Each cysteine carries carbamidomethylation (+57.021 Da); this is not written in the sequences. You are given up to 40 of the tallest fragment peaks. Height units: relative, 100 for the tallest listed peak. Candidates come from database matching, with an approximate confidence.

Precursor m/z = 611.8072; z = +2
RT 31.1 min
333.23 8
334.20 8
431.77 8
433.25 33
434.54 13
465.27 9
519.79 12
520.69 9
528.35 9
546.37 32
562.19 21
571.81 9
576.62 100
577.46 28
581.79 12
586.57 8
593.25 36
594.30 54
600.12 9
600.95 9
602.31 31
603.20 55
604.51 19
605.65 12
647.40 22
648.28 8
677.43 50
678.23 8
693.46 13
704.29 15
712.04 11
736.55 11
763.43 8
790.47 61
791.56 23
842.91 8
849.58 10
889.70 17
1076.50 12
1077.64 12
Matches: {"ADFVITGN(deam)WAK": 0.95}
Monoisotopic mass: 1221.6030 Da
Share of listed intensity explained: 51%
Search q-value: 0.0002
Source protein: Phosphoserine aminotransferase (serC, A0AAC9W1M2)
Protein's organism: Eubacterium limosum
Neutral mass: 1221.600 Da
Annotated peaks: 334.20 is b3; 433.25 is b4; 528.35 is b5-H2O; 546.37 is b5; 576.62 is y10²⁺; 603.20 is precursor-H2O²⁺; 647.40 is b6; 648.28 is b6 M+1; 677.43 is y6; 704.29 is b7; 790.47 is y7; 791.56 is y7 M+1; 1076.50 is b10

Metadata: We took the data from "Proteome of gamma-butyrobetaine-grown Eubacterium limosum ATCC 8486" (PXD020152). Taxonomy: Eubacterium limosum. Experimental condition: strain: ATCC 8486; genome: CP019962.1; material: cells; treatment: gamma-butyrobetaine as growth substrate; dose: 50 mM; medium: defined anaerobic low salt medium. Protein digestion was performed with trypsin. Which instrument? Orbitrap Fusion. MS2 resolution: low (0.5 m/z tolerance).